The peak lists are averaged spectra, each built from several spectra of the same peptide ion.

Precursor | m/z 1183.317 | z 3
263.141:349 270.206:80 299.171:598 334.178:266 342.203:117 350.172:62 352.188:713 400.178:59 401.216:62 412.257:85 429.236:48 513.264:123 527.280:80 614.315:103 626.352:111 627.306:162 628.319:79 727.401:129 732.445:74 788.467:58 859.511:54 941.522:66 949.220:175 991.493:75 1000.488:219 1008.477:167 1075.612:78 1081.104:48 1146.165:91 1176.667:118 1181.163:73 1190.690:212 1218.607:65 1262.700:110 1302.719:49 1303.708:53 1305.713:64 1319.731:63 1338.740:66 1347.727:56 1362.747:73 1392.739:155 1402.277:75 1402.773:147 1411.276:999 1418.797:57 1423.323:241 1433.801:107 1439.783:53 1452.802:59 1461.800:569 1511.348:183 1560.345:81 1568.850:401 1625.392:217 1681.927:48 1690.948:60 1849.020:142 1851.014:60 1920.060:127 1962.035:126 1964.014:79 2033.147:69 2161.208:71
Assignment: GQIIDVTPSLYTVQLAGTSGKLDAFLASIRDVAK
Conf.: firm, 99%
Could also be: none
Modifications: none | Elemental formula: C159H263N41O50 | Calculated monoisotopic mass: 3546.9297 Da | Explained intensity: 55%
Assigned peaks: 788.467 is y7, 859.511 is y8 +A, 1190.690 is y11 +AFL, 1305.713 is y12 +D, 1418.797 is y13 +L, 1690.948 is y16 +SGK, 1849.020 is y18 +GT, 1920.060 is y19 +A, 2033.147 is y20 +L, 2161.208 is y21 +Q, 1081.104 is y21++, 1181.163 is y23++ +TV, 1262.700 is y24++ +Y, 1362.747 is y26++ +SL, 1411.276 is y27++ +P, 1461.800 is y28++ +T, 1511.348 is y29++ +V, 1568.850 is y30++ +D, 1625.392 is y31++ +I, 1681.927 is y32++ +I, 299.171 is b3 +GQI, 412.257 is b4 +I, 527.280 is b5 +D, 626.352 is b6 +V, 727.401 is b7 +T, 1402.277 is y27-H2O++, 1402.773 is y27-NH3++, 1452.802 is y28-H2O++, 1560.345 is y30-NH3++, 342.203 is int IID, 429.236 is int IDVT

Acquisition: The sample comes from Escherichia coli. Fragmented by HCD.